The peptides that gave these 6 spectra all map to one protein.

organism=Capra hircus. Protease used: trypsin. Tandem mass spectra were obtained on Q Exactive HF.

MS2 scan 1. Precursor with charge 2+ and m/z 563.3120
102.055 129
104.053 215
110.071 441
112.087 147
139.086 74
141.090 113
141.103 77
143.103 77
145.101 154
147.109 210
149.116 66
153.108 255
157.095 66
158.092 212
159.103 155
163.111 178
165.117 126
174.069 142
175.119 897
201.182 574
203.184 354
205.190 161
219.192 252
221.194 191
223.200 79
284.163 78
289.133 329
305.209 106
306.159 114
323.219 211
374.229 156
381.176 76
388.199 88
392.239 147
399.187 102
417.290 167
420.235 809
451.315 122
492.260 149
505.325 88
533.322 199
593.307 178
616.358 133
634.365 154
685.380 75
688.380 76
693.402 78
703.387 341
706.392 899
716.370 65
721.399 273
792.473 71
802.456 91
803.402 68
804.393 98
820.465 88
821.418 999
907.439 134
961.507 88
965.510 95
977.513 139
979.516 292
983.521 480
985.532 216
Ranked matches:
  [iTRAQ8plex]-DLTSVMR (confident, 99%)
Peaks accounted for: y6+ at 706.392, y1+ at 175.119, b1+ at 420.235, b4-H2O+ at 703.387, y2-NH3+ at 289.133, b4+ at 721.399, immonium M at 104.053, y1-NH3+ at 158.092, b2+ at 533.322, y5+ at 593.307, b3+ at 634.365, y4+ at 492.260, immonium R-NH3 at 112.087, a1+ at 392.239, b3-H2O+ at 616.358, y2+ at 306.159, cleaved tag at 305.209, b5-H2O+ at 802.456, b5+ at 820.465, a2+ at 505.325, y3-NH3+ at 388.199, y6-H2O+ at 688.380, a5+ at 792.473

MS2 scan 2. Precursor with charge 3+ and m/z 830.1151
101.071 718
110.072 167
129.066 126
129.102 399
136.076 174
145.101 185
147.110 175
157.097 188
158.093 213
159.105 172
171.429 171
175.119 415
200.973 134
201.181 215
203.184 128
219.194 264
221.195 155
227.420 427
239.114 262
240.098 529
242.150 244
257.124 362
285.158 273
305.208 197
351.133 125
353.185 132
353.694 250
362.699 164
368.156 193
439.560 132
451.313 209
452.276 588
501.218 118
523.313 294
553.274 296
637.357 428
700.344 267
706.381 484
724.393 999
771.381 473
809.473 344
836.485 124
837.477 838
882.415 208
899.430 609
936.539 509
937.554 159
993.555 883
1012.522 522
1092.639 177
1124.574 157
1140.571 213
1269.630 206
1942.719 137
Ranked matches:
  [iTRAQ8plex]-FANSLVGVQQQLQAFNTYR (confident, 99%)
Peaks accounted for: b4+ at 724.393, b7+ at 993.555, b5+ at 837.477, immonium Q at 101.071, y7+ at 899.430, b1+ at 452.276, y8+ at 1012.522, b6+ at 936.539, b4-H2O+ at 706.381, y6+ at 771.381, b3+ at 637.357, y1+ at 175.119, VG-CO internal at 129.102, QQ internal at 257.124, y4+ at 553.274, b2+ at 523.313, GVQ internal at 285.158, y5+ at 700.344, QL internal at 242.150, y9+ at 1140.571, y1-NH3+ at 158.093, y7-NH3+ at 882.415, VG internal at 157.097, b8+ at 1092.639, immonium Y at 136.076

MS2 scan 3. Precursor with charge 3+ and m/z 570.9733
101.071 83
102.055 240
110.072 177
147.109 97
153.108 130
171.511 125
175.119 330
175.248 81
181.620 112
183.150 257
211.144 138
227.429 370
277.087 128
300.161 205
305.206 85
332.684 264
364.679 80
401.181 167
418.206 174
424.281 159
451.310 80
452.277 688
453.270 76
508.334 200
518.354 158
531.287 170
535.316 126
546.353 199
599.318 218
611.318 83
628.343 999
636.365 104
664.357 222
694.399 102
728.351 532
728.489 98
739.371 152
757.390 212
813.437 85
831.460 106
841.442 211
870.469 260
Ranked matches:
  [iTRAQ8plex]-FM[Oxidation]ELLEPLNER (confident, 99%)
Peaks accounted for: y5+ at 628.343, b1+ at 452.277, b3+ at 728.351, y1+ at 175.119, y7+ at 870.469, PL-CO internal at 183.150, immonium E at 102.055, b3-CH4SO+ at 664.357, b2+ at 599.318, y6+ at 757.390, b4+ at 841.442, y3+ at 418.206, y4+ at 531.287, y3-NH3+ at 401.181, a1+ at 424.281, y6-H2O+ at 739.371, PL internal at 211.144, M[Oxidation]E internal at 277.087, b2-CH4SO+ at 535.316, y5-NH3+ at 611.318, LLEP internal at 453.270

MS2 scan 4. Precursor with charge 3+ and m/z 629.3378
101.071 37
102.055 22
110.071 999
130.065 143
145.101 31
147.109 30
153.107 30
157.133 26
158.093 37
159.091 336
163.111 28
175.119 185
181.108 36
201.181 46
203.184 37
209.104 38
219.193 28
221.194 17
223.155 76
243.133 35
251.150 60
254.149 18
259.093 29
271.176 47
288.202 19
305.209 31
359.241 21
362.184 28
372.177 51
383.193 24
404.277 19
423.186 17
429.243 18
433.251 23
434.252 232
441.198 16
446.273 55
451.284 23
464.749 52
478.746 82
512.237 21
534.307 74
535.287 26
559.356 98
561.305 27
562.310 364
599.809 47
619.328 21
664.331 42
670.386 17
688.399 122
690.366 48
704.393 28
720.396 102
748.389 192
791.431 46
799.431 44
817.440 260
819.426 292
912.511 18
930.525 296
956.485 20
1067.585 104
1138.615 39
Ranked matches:
  [iTRAQ8plex]-EQWAHLEELSAIR (confident, 99%)
Peaks accounted for: immonium H at 110.071, b2+ at 562.310, immonium W at 159.091, y8+ at 930.525, b4+ at 819.426, y7+ at 817.440, b1+ at 434.252, b3+ at 748.389, y1+ at 175.119, y6+ at 688.399, y9+ at 1067.585, a3+ at 720.396, y5+ at 559.356, b5++ at 478.746, HL-CO internal at 223.155, HL internal at 251.150, y4+ at 446.273, LEE internal at 372.177, y2-NH3+ at 271.176, b7++ at 599.809, a4+ at 791.431, y7-H2O+ at 799.431, b8++ at 664.331, y10+ at 1138.615, AH internal at 209.104, immonium Q at 101.071, y1-NH3+ at 158.093, AH-CO internal at 181.108, LE internal at 243.133, cleaved tag at 305.209, EE internal at 259.093, y10-NH3++ at 561.305, b6++ at 535.287, immonium E at 102.055, y3+ at 359.241, b5+ at 956.485, y2+ at 288.202, y8-H2O+ at 912.511, y4-NH3+ at 429.243, y6-H2O+ at 670.386

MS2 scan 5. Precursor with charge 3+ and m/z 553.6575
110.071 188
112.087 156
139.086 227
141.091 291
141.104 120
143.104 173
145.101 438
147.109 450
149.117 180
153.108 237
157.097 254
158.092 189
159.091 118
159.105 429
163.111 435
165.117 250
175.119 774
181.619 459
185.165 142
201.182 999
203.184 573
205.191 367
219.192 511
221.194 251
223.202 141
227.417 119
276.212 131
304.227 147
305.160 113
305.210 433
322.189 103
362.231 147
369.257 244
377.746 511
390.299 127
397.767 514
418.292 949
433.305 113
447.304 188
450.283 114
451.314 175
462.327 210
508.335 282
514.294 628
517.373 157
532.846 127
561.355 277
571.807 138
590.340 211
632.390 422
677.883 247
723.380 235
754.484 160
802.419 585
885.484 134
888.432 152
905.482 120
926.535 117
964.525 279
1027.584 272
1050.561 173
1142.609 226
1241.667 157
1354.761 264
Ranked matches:
  [iTRAQ8plex]-LVDTGDK[iTRAQ8plex]FR (confident, 99%)
Peaks accounted for: b1+ at 418.292, y1+ at 175.119, y6++ at 514.294, y3++ at 377.746, cleaved tag at 305.210, b3+ at 632.390, y6+ at 1027.584, y7+ at 1142.609, y1-NH3+ at 158.092, y3+ at 754.484, y8+ at 1241.667, b2+ at 517.373, immonium R-NH3 at 112.087, y7++ at 571.807, a1+ at 390.299, b6+ at 905.482, y5+ at 926.535, y2-NH3+ at 305.160, y2+ at 322.189

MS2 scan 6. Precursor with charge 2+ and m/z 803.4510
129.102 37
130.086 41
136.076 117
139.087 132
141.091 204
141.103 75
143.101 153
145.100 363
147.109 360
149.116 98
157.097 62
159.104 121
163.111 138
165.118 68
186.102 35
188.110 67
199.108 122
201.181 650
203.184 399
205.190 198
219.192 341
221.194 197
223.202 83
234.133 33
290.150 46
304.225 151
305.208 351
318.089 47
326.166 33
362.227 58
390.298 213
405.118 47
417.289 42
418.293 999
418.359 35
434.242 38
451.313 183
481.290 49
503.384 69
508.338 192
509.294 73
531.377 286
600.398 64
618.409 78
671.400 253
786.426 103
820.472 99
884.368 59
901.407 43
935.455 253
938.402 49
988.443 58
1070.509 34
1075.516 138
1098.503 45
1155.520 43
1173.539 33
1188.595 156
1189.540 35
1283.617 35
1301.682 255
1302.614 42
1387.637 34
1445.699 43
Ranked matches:
  [iTRAQ8plex]-ILSSDDYGK[iTRAQ8plex] (confident, 99%)
Peaks accounted for: b1+ at 418.293, cleaved tag at 305.208, b2+ at 531.377, y3+ at 671.400, a1+ at 390.298, y2+ at 508.338, y1+ at 451.313, y8+ at 1188.595, y7+ at 1075.516, immonium Y at 136.076, y4+ at 786.426, b5+ at 820.472, b3+ at 618.409, a2+ at 503.384, b3-H2O+ at 600.398, SDD internal at 318.089

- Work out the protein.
  Spectrin beta chain (SPTBN1, A0A8C2XT25).